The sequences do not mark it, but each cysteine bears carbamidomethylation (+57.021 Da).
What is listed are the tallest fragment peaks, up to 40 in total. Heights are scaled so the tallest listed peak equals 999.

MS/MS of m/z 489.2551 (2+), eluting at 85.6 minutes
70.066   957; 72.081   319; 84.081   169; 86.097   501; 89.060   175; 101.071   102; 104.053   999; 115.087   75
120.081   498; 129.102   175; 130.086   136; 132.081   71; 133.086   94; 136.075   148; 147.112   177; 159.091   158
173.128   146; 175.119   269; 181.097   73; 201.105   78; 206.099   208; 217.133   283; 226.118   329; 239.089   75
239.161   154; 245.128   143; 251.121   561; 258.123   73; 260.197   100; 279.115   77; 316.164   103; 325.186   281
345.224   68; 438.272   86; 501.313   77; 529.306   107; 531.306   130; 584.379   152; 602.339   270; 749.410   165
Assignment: MPFAWAVR (secure)
Monoisotopic mass: 976.4953 Da
Error: +0.4 ppm
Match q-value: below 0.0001
Protein match: Dedicator of cytokinesis protein 10 (DOCK10, Q96BY6)
Protein positions: 555-562
Taxon: Homo sapiens
Order not shown by the fragments: M1-P2, A6-V7
Matched peaks:
70.066 imm P
72.081 imm V
104.053 imm M
120.081 imm F
159.091 imm W
175.119 y1
201.105 a2
217.133 internal PF-CO
245.128 internal PF
258.123 internal AW
316.164 internal PFA
345.224 y3
531.306 y4
602.339 y5
749.410 y6

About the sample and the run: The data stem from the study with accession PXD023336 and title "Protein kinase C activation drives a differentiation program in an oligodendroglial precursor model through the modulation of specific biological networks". The sample comes from Homo sapiens. Sample conditions: strain: MO3.13 oligodendroglial cell line; material: cells; treatment: untreated control; medium: DMEM high glucose with 10% FBS. The proteins were cleaved with trypsin. These are HCD spectra acquired on Q Exactive.